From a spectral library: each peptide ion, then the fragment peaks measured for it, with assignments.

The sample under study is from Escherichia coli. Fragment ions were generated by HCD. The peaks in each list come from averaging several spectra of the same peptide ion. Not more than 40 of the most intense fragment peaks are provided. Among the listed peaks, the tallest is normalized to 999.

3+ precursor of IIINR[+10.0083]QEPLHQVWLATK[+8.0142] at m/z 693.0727
90.094 601
91.054 92
101.071 123 immonium Q
102.055 120 immonium E
110.071 999 immonium H
120.080 434
129.065 87
129.102 353
136.075 693
137.103 256
137.116 533 y1-H2O
141.065 176
141.102 92
155.081 97
155.126 282 y1
158.092 137
159.091 120 immonium W
167.092 105
169.097 113
169.133 86
175.118 159
185.127 200
185.164 111
186.087 104
199.180 275 a2
200.138 82
201.122 104
227.174 125 b2
256.174 122 y2
266.124 84
327.209 95 y3
612.855 111 b10^2+
651.339 87
676.884 127 b11^2+
677.384 140 b11^2+ iso1
726.420 87 b12^2+
849.513 97 a7
877.510 209 b7
1059.650 227 a9
1087.643 177 b9
Probability: 0.99